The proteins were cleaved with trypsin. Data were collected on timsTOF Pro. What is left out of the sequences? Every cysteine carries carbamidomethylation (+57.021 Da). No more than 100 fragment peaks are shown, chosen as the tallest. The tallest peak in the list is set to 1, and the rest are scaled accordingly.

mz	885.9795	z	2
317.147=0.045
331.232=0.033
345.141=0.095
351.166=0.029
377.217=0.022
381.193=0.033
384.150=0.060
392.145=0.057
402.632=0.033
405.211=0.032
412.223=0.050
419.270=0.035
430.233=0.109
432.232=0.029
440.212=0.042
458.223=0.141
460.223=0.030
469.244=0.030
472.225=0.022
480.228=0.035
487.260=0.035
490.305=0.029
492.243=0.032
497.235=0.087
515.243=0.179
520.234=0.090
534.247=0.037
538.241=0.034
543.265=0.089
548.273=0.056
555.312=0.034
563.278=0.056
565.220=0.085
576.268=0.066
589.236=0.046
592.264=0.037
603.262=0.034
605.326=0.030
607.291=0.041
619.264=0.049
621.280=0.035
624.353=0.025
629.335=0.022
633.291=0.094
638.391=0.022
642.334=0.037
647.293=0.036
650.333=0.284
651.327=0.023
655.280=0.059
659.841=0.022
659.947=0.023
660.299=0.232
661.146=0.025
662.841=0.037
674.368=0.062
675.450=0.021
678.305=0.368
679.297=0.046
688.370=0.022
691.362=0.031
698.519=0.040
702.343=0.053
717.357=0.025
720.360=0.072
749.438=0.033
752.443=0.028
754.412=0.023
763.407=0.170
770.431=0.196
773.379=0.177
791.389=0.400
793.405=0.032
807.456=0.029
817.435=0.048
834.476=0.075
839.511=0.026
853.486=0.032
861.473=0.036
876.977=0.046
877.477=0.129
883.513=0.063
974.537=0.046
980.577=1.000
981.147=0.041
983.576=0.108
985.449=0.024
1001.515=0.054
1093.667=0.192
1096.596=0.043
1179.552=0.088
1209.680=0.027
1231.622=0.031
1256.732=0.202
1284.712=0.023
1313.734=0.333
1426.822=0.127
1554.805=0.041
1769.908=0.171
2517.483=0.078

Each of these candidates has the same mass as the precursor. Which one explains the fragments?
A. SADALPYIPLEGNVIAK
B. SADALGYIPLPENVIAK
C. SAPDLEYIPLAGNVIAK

SADALGYIPLPENVIAK, listed as B.

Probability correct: 99%
Annotated peaks:
mz,ion
331.232,y3
770.431,y7
883.513,y8
980.577,y9
1093.667,y10
1256.732,y11
1313.734,y12
1426.822,y13
749.438,y14²⁺
345.141,b4
458.223,b5
515.243,b6
678.305,b7
791.389,b8
1001.515,b10
752.443,y7-H2O
440.212,b5-H2O
497.235,b6-H2O
660.299,b7-H2O
773.379,b8-H2O
876.977,prec-H2O²⁺
877.477,prec-NH3²⁺
405.211,int(ALGY)